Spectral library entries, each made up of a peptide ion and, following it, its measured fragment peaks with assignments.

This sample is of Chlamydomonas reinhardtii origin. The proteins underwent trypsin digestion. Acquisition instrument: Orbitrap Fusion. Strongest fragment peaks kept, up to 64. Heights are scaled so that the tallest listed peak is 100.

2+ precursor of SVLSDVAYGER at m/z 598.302
136.076 22 immonium Y
152.057 13
159.113 100 a2
175.119 12 y1
183.149 8
187.108 51 b2
195.165 9
201.123 11 int(LS)
242.331 8
249.097 10
265.118 9
265.186 9
281.051 10
293.113 12
300.191 12 b3
310.016 8
361.183 18 y3
373.171 9 int(SDVA)
387.223 9 b4
421.717 9
422.156 14
432.256 9
448.236 9
456.268 16
487.721 8
507.300 9
524.246 26 y4
531.324 12
548.074 9
568.409 9
595.283 27 y5
600.347 9
616.978 9
619.162 9
627.790 9
646.762 10
662.218 9
681.453 9
687.790 9
694.352 33 y6
774.476 11
784.499 8
786.360 9
789.047 8
790.874 8
809.379 32 y7
820.900 9
881.836 8
896.410 79 y8
896.866 9
902.515 12
906.399 11
907.461 9
911.531 22
948.923 10
963.190 9
991.484 9 y9-18
1009.495 76 y9
1042.744 8
1074.914 8
1078.543 9
1091.324 9
1108.746 10
1149.077 9
How sure: confident

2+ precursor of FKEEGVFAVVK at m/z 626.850
120.081 11 immonium F
128.581 9
129.102 100 y1-18
136.075 9
147.113 17 y1
173.823 9
175.118 10
201.123 9
204.569 9
205.242 11
209.483 9
210.355 9
237.862 10
246.181 16 y2
247.238 10
264.229 9
276.170 41 b2
277.296 9
327.223 9
345.248 13 y3
349.008 9
369.117 10
377.635 9
385.880 9
405.213 11 b3
410.665 9
412.723 9
442.273 9
452.324 9
481.010 9
520.857 10
553.316 17 y10^2+
563.356 18 y5
587.584 10
622.483 9
660.179 9
676.485 9
717.687 9
719.444 21 y7
721.406 11
785.982 11
787.540 10
848.485 26 y8
857.939 9
860.456 9
867.923 9
886.970 14
944.401 9
952.841 9
967.017 10
977.529 82 y9
997.527 9
1006.429 10
1006.483 11
1007.515 12 b9
1020.194 9
1038.097 9
1092.657 9
1101.505 9
1132.328 10
1145.946 10
1190.576 11
1250.353 10
1255.090 9
How sure: confident

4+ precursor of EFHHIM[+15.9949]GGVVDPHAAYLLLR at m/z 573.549
110.071 13 immonium H
120.081 9 immonium F
152.057 5
157.134 4
166.061 8
173.092 4
175.119 9 y1
207.124 6 int(PH-28)
209.103 5 int(HA)
229.479 4
235.119 42 int(PH)
249.123 7 a2
333.159 4
397.176 5 b6-18^2+
414.270 6
454.198 21 b8-18^2+
463.202 7 b8^2+
463.703 8 b8^2+ M+1
469.746 4
478.787 41 y8^2+
483.780 25
488.241 5
489.734 18
490.830 5
498.740 15
503.731 9 b9-18^2+
505.232 5
509.571 5
512.737 13 b9^2+
518.307 7
527.314 100 y9^2+
533.224 8 b4-18
551.236 6 b4
565.308 4
569.774 4
595.436 4
610.778 20 b11-18^2+
619.784 24 b11^2+
636.346 9
646.310 6 b5-18
664.321 6 b5
677.434 7 y5
678.471 4
747.383 4
748.471 33 y6
764.404 6
769.964 4
819.508 60 y7
907.385 7 b8-18
925.400 4 b8
962.447 4
980.298 5
1006.462 8 b9-18
1025.470 5
1121.310 5
1228.362 4
1332.015 5
1553.565 4
1576.318 4
1709.136 5
1716.908 5
1855.599 5
1874.612 4
1900.266 4
How sure: confident

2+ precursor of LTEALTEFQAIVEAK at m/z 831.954
120.081 12 immonium F
123.042 10
142.123 14
183.149 52
187.143 37 a2
197.128 40 b2-18
201.086 13 int(EA)
201.123 16 y2-17
207.669 12
211.143 64
215.138 64 b2
226.118 19
302.134 38 int(TEA)
326.170 21 b3-18
329.182 17 y3-18
397.208 18 b4-18
415.217 22 b4
446.261 18 y4
559.344 12 y5
630.379 21 y6
672.335 16
905.504 62 y8
962.554 52
1034.545 21 y9
1135.593 100 y10
1248.692 14
How sure: confident

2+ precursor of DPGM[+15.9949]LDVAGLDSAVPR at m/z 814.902
184.857 31
187.617 31
270.109 40 b3
272.171 77 y2
280.944 33
293.770 32
303.020 33
353.080 31
355.069 85
379.264 32
379.839 32
400.116 32
417.143 69 b4
529.308 50 y5
547.219 32
561.299 48
571.109 33
596.332 33
616.987 37
626.202 33
640.837 35
653.586 31
659.839 32
660.339 32
661.729 32
668.262 33
700.679 31
725.390 51 y15-64^2+
749.442 32
757.387 33 y15^2+
758.241 32
759.916 36
764.956 35
771.332 31
828.329 31
861.990 32
869.048 32
871.393 32
885.479 100 y9
893.616 31
921.967 34
925.560 33
939.073 32
978.279 32
984.550 64 y10
1001.010 34
1001.510 51
1025.086 32
1033.271 36
1034.025 33
1083.952 31
1099.571 91 y11
1115.563 49
1146.353 32
1212.657 84 y12
1285.889 37
1303.079 32
1334.365 32
1377.748 33
1416.711 37 y14
1487.213 35
1511.527 48
1529.342 31
1529.507 31
How sure: confident

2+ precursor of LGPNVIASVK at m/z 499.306
127.086 5
129.102 11 y1-18
130.086 5 y1-17
136.076 23
143.118 7 a2
147.113 14 y1
159.076 4 int(AS)
171.113 6 b2
212.103 16 int(PN)
235.108 4
249.159 6
286.638 4
311.171 10 int(PNV)
323.171 4
333.213 7 y3
334.517 4
337.187 7
340.198 7
347.023 4
368.193 11 int(GPNV)
377.267 4
404.250 25 y4
405.739 7 y8-17^2+
406.260 4
409.219 4
414.253 100 y8^2+
421.610 4
434.250 5 y9-17^2+
436.256 4
442.764 23 y9^2+
476.795 4
481.773 4
490.250 4
505.571 4
506.273 11
517.334 47 y5
520.574 4
535.287 4
540.325 6
568.319 16
579.548 5
579.712 4
593.305 8
596.939 4
616.403 23 y6
639.394 8
664.341 13
667.388 13
686.387 4
692.514 4
705.625 4
722.339 6
730.445 29 y7
736.288 4
802.454 5
806.304 4
827.406 5
827.498 13 y8
830.453 5
855.715 4
862.269 4
884.519 22 y9
926.553 4
1007.630 4
How sure: confident